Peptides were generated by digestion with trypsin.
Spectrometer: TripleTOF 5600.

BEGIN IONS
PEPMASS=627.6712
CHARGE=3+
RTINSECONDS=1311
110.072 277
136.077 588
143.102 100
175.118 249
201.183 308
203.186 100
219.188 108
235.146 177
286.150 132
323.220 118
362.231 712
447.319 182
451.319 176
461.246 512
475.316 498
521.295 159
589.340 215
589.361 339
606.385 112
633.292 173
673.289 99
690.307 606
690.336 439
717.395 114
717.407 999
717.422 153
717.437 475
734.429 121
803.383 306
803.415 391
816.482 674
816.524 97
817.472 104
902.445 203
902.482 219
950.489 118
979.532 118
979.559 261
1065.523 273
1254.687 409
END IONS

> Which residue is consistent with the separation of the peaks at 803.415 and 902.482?
The difference is 99.067, which corresponds to valine (V), residue mass 99.068.

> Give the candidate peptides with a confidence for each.
(itraq8)-GINQVYVIGGDGTQR - 99%

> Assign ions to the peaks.
imm(Y): 136.077
y1+: 175.118
y2-NH3+: 286.150
b1+: 362.231
a2+: 447.319
y4+: 461.246
b2+: 475.316
b3+: 589.361
y6+: 633.292
y7-NH3+: 673.289
y7+: 690.307
b4+: 717.422
y8+: 803.415
b5+: 816.482
y9+: 902.482
b6+: 979.559
y10+: 1065.523